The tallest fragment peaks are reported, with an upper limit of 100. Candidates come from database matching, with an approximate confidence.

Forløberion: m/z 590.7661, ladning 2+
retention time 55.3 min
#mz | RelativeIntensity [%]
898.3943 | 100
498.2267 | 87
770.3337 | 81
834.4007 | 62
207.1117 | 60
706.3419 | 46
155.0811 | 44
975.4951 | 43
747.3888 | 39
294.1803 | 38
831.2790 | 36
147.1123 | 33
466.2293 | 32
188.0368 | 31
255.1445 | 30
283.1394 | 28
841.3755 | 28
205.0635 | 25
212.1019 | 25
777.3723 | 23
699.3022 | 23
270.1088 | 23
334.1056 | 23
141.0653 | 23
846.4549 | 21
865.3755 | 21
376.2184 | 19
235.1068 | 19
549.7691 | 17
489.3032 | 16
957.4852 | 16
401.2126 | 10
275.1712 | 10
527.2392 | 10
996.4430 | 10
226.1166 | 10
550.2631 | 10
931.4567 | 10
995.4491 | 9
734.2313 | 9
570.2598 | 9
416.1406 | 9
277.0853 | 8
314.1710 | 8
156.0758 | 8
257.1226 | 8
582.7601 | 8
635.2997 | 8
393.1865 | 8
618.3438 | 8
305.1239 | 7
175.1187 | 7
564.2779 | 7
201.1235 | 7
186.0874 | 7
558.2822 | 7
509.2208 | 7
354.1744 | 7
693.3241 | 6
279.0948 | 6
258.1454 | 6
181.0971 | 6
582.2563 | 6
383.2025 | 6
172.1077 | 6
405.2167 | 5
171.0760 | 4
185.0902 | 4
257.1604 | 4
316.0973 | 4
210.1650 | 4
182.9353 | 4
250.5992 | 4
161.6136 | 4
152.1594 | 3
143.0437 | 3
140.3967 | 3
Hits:
* GAGPGAAEM[Oxidation]EFK: confident, 99%
Chemical formula: C50H77N13O18S
Source protein: Fructose-1,6-bisphosphate aldolase/phosphatase (fbp, R9TA35)
Location: 109-120
Observed mass: 1179.518 Da
Interpreted peaks: 147.1123 (y1) | 294.1803 (y2) | 570.2598 (y4) | 699.3022 (y5) | 770.3337 (y6) | 841.3755 (y7) | 898.3943 (y8) | 995.4491 (y9) | 498.2267 (y9²⁺) | 186.0874 (b3) | 283.1394 (b4) | 405.2167 (y3-H2O) | 635.2997 (y5-CH4SO) | 706.3419 (y6-CH4SO) | 777.3723 (y7-CH4SO) | 834.4007 (y8-CH4SO) | 466.2293 (y9-CH4SO²⁺) | 393.1865 (b6-H2O) | 255.1445 (a4) | 582.2563 (parent-NH3²⁺) | 212.1019 (internal GPG) | 226.1166 (internal AGP) | 582.7601 (parent-NH3²⁺ 13C)

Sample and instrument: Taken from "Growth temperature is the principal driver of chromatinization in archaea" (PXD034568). The study asks what drives the large variation in nucleoid-associated protein (NAP) abundance across archaea, combining phylogenomics with quantitative proteomics. This deposit holds whole-cell extract proteomes of Methanomassiliicoccus luminyensis, used to measure relative NAP investment as a fraction of total protein. Conditions of this sample: organism: Methanomassiliicoccus luminyensis; strain: DSM 25720; material: cells; extract: whole cell extract; time: 10 days growth. The protease used was trypsin. Mass spectrometer: Q Exactive. Fragmentation method: HCD.